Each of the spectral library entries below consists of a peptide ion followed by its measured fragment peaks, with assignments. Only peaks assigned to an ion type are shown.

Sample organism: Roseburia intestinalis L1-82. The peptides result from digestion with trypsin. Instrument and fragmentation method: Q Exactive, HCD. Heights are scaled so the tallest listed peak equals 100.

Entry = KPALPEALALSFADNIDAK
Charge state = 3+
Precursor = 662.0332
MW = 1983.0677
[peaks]
ion 141.102: 8.75 <internal PA-CO>; ion 147.113: 23.73 <y1>; ion 157.133: 20.10 <internal AL-CO>; ion 169.097: 19.60 <internal PA>; ion 185.128: 18.48 <internal AL>
ion 191.118: 12.34 <internal FA-CO>; ion 199.107: 13.28 <internal PE-CO>; ion 200.139: 16.61 <y2-H2O>; ion 201.123: 24.10 <y2-NH3>; ion 207.113: 49.44 <internal SF-CO>
ion 218.150: 45.43 <y2>; ion 219.113: 10.03 <internal FA>; ion 226.155: 7.97 <b2>; ion 227.102: 29.47 <internal PE>; ion 228.134: 10.39 <internal NI>
ion 229.118: 10.50 <internal ID>; ion 230.077: 18.16 <internal DN>; ion 235.108: 23.06 <internal SF>; ion 282.181: 24.27 <internal PAL>; ion 297.192: 8.28 <b3>
ion 298.139: 45.56 <internal PEA>; ion 301.114: 16.13 <internal ADN>; ion 315.166: 10.12 <y3-H2O>; ion 333.176: 52.98 <y3>; ion 343.161: 12.70 <internal DNI>
ion 354.208: 15.73 <b7++>; ion 410.276: 46.70 <b4>; ion 410.750: 11.83 <b8++>; ion 411.224: 23.78 <internal ALPE>; ion 458.188: 8.45 <internal DNID>
ion 482.260: 21.04 <internal PEALA>; ion 560.304: 34.40 <y5>; ion 579.314: 10.03 <internal PALPEA>; ion 595.344: 12.79 <internal PEALAL>; ion 636.372: 18.29 <b6>
ion 675.330: 47.78 <y6>; ion 707.408: 89.65 <b7>; ion 746.367: 90.23 <y7>; ion 820.492: 56.84 <b8>; ion 891.528: 100.00 <b9>
ion 893.436: 53.96 <y8>; ion 980.467: 84.62 <y9>; ion 1004.617: 12.22 <b10>; ion 1073.635: 13.09 <b11-H2O>; ion 1093.550: 18.49 <y10>
ion 1164.591: 7.94 <y11>
Assignment confidence: 99%

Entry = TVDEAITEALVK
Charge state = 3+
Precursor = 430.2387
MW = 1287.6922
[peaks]
ion 102.055: 33.69 <imm. E>; ion 129.102: 52.78 <y1-H2O>; ion 130.086: 20.81 <y1-NH3>; ion 147.113: 56.09 <y1>; ion 173.128: 100.00 <a2>
ion 201.123: 31.71 <b2>; ion 246.181: 48.26 <y2>; ion 302.134: 60.87 <internal TEA>; ion 314.170: 25.59 <internal EAI>; ion 316.114: 68.68 <internal DEA>
ion 316.150: 28.30 <b3>; ion 359.264: 11.80 <y3>; ion 415.218: 27.24 <internal EAIT>; ion 427.182: 8.80 <b4-H2O>; ion 445.193: 17.16 <b4>
ion 498.219: 21.62 <b5-H2O>; ion 516.231: 14.98 <b5>; ion 559.345: 26.51 <y5>; ion 660.391: 58.12 <y6>
Assignment confidence: 99%

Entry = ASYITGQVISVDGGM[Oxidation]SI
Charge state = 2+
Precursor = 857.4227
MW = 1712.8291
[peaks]
ion 136.076: 100.00 <imm. Y>; ion 159.076: 8.01 <b2>; ion 201.123: 20.97 <y2-H2O>; ion 219.134: 19.06 <y2>; ion 230.077: 17.91 <internal DGG>
ion 262.085: 12.29 <internal GGM[Oxidation]>; ion 285.155: 10.92 <internal GQV>; ion 287.135: 17.87 <internal TGQ>; ion 304.129: 51.61 <b3-H2O>; ion 322.139: 28.34 <b3>
ion 348.158: 7.97 <y3-H2O>; ion 366.169: 12.55 <y3>; ion 377.112: 28.37 <internal DGGM[Oxidation]>; ion 386.203: 14.18 <internal TGQV>; ion 405.179: 7.77 <y4-H2O>
ion 407.228: 11.37 <a4>; ion 435.224: 13.67 <b4>; ion 462.203: 9.42 <y5-H2O>; ion 536.271: 10.58 <b5>; ion 577.228: 10.07 <y6-H2O>
ion 595.239: 13.10 <y6>; ion 721.346: 7.70 <b7>; ion 763.325: 8.68 <y8-H2O>; ion 781.340: 12.96 <y8>; ion 802.410: 9.86 <b8-H2O>
ion 820.418: 16.32 <b8>
Assignment confidence: 99%

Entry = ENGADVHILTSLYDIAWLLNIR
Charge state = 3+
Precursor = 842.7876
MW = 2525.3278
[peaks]
ion 175.119: 26.05 <y1>; ion 197.128: 4.57 <internal LT-H2O>; ion 199.180: 8.34 <internal IL-CO>; ion 200.139: 6.63 <internal LN-CO>; ion 201.123: 17.70 <internal SL>
ion 215.139: 6.06 <internal LT>; ion 226.082: 9.30 <b2-H2O>; ion 227.175: 6.65 <internal IL>; ion 228.134: 11.15 <internal LN>; ion 229.118: 9.95 <internal DI>
ion 244.092: 7.41 <b2>; ion 258.123: 14.93 <internal AW>; ion 271.176: 5.37 <y2-NH3>; ion 272.174: 7.78 <internal WL-CO>; ion 279.097: 13.67 <internal YD>
ion 283.103: 4.69 <b3-H2O>; ion 288.203: 9.87 <y2>; ion 300.170: 5.26 <internal WL>; ion 341.218: 5.11 <internal LLN>; ion 350.219: 4.13 <internal VHI>
ion 371.207: 6.30 <internal IAW>; ion 385.219: 8.23 <y3-NH3>; ion 392.181: 15.30 <internal LYD>; ion 402.245: 33.52 <y3>; ion 469.167: 5.89 <b5-H2O>
ion 479.213: 5.57 <internal SLYD>; ion 498.302: 4.61 <y4-NH3>; ion 515.330: 66.94 <y4>; ion 628.413: 56.10 <y5>; ion 705.292: 10.72 <b7-H2O>
ion 723.304: 11.93 <b7>; ion 764.865: 5.77 <b14++>; ion 814.492: 100.00 <y6>; ion 818.376: 11.23 <b8-H2O>; ion 836.389: 14.31 <b8>
ion 885.529: 73.14 <y7>; ion 931.464: 7.48 <b9-H2O>; ion 949.472: 12.30 <b9>; ion 998.616: 15.95 <y8>; ion 1032.508: 5.94 <b10-H2O>
ion 1050.517: 7.12 <b10>; ion 1113.639: 25.49 <y9>; ion 1119.540: 8.78 <b11-H2O>; ion 1137.552: 6.02 <b11>; ion 1232.632: 11.56 <b12-H2O>
ion 1250.640: 4.31 <b12>; ion 1276.702: 11.73 <y10>; ion 1510.717: 7.24 <b14-H2O>; ion 1528.726: 18.27 <b14>; ion 1712.846: 6.53 <b16>
Assignment confidence: 99%

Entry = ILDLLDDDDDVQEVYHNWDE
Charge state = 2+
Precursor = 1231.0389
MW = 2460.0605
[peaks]
ion 199.180: 26.83 <a2>; ion 201.123: 15.55 <internal LD-CO>; ion 227.175: 22.57 <b2>; ion 229.118: 19.85 <internal LD>; ion 252.109: 8.19 <internal HN>
ion 258.108: 4.57 <internal QE>; ion 273.134: 4.38 <internal YH-CO>; ion 301.129: 12.62 <internal YH>; ion 314.207: 3.40 <a3>; ion 342.202: 100.00 <b3>
ion 344.145: 3.44 <internal LDD>; ion 346.088: 2.57 <internal DDD>; ion 357.176: 2.98 <internal VQE>; ion 400.198: 3.16 <internal VYH>; ion 415.172: 4.22 <internal YHN>
ion 427.291: 16.49 <a4>; ion 455.286: 21.15 <b4>; ion 457.229: 5.91 <internal DLLD>; ion 459.172: 2.75 <internal LDDD>; ion 461.115: 2.60 <internal DDDD>
ion 540.376: 2.71 <a5>; ion 553.216: 2.96 <internal HNWD>; ion 568.369: 2.63 <b5>; ion 601.251: 2.32 <internal YHNW>; ion 700.267: 17.53 <y5>
ion 863.331: 12.72 <y6>; ion 962.397: 6.65 <y7>; ion 1091.442: 3.96 <y8>; ion 1202.479: 5.56 <y9-NH3>; ion 1219.502: 4.44 <y9>
ion 1318.575: 3.87 <y10>; ion 1433.601: 2.83 <y11>; ion 1434.605: 3.73 <y11 iso1>; ion 1548.618: 2.81 <y12>; ion 1663.645: 3.63 <y13>
ion 1778.678: 4.13 <y14>; ion 1876.673: 3.16 <y15-NH3>; ion 1893.703: 11.87 <y15>; ion 2006.782: 5.44 <y16>
Assignment confidence: 99%

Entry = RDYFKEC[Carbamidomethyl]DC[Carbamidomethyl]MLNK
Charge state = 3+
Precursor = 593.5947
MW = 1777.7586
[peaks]
ion 129.102: 100.00 <y1-H2O>; ion 130.086: 24.04 <y1-NH3>; ion 133.043: 7.14 <imm. C(cam)>; ion 136.076: 17.06 <imm. Y>; ion 147.113: 29.34 <y1>
ion 244.129: 12.31 <y2-NH3>; ion 261.155: 24.30 <y2>; ion 272.135: 15.97 <b2>; ion 411.202: 9.15 <b6-H2O++>; ion 420.205: 8.33 <b6++>
ion 435.198: 13.43 <b3>; ion 500.221: 4.65 <b7++>; ion 554.268: 13.31 <a4>; ion 557.735: 8.46 <b8++>; ion 582.267: 38.74 <b4>
ion 637.750: 11.01 <b9++>; ion 710.362: 18.19 <b5>; ion 940.367: 8.18 <y7>
Assignment confidence: 99%